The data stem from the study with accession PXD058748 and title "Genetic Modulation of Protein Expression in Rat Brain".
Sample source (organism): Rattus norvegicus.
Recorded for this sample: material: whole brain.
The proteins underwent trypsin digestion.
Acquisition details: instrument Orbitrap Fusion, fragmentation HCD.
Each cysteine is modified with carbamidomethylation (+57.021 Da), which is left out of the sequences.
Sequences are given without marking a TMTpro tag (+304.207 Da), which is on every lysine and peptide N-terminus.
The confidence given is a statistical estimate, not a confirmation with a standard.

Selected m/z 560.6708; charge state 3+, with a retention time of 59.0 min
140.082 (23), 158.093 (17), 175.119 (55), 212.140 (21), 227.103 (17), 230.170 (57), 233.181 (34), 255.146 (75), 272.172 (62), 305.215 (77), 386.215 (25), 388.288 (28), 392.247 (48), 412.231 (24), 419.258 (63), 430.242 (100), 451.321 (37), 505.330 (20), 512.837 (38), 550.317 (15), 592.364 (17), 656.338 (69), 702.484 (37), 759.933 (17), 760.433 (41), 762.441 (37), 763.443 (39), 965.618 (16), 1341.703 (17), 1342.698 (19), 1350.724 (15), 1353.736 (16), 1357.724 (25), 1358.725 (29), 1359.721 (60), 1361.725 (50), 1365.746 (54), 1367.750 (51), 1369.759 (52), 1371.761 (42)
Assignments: 175.119 y1 +R, 272.172 y2 +P, 430.242 y4 +GT, 656.338 y6 +PE, 392.247 b1 +S, 505.330 b2 +I, 592.364 b3 +S, 512.837 b4^2 +K, 158.093 y1-17, 255.146 y2-17, 412.231 y4-18, 305.215 intact tag
Sequences that fit:
1. SISKPEGTPR (confident)
Formula: C61[13C]14H128N16[15N]4O22; Calculated mass: 1678.9863 Da; Precursor mass error: +2.5 ppm; Bond coverage: 7 of 9; Measured neutral mass: 1678.991 Da